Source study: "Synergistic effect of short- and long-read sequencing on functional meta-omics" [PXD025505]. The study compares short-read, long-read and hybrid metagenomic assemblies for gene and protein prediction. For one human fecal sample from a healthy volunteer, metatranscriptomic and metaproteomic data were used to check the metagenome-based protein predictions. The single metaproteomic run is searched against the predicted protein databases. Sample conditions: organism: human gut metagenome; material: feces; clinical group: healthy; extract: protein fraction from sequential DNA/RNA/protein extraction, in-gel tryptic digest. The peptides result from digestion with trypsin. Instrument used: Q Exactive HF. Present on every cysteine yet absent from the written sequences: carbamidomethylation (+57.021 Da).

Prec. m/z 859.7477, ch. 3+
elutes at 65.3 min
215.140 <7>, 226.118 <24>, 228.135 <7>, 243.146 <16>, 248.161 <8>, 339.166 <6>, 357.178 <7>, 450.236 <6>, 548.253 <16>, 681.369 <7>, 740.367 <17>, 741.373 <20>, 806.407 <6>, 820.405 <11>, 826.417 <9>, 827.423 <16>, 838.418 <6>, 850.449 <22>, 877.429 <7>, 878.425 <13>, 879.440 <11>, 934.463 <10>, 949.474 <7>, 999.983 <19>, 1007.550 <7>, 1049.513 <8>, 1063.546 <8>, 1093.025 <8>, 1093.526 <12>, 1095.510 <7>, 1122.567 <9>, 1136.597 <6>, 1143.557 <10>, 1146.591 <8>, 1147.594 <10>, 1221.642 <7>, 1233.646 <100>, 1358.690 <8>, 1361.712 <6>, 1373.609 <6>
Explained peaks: 248.16: y2 | 1122.57: y9 | 1221.64: y10 | 1358.69: y11 | 820.41: y14 2+ | 934.46: y16 2+ | 999.98: y17 2+ | 1049.51: y18 2+ | 1093.03: y19 2+ | 1143.56: y20 2+ | 1093.53: y19 2+ isotope
Proposed peptides:
#1 AGYTSVMIDGSHHVFEENIEITK: 0.90
Modifications: none | Calculated mass: 2576.2217 Da | Backbone bonds with an ion: 10 of 22 | Order taken from the database: A1-Y3, I8-D9, G10-H12, F15-I21, T22-K23